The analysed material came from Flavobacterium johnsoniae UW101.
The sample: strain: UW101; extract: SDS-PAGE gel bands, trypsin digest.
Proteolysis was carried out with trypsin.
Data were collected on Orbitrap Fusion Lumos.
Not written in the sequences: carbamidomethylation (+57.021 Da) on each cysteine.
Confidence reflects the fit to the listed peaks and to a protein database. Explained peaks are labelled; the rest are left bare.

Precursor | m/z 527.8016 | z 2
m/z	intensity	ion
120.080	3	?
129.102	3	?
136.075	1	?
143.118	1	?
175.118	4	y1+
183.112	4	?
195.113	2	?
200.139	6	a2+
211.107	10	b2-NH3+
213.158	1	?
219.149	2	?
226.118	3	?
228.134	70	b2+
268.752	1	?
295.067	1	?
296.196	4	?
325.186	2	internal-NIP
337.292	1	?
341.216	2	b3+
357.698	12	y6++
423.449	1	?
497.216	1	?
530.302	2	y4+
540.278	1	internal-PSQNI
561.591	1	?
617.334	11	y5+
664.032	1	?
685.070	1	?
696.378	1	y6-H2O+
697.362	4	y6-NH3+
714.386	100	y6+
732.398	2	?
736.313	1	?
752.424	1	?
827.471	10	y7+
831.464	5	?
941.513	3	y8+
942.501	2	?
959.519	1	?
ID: LNIPSQNIR
Reliability: high
Calculated mass: 1053.5931 Da | Bond coverage: 6 of 8 | Protein match: Uncharacterized protein (Fjoh_2866, A5FFY9) | Location: 85-93 | Residues the ladder does not order: Q6-I8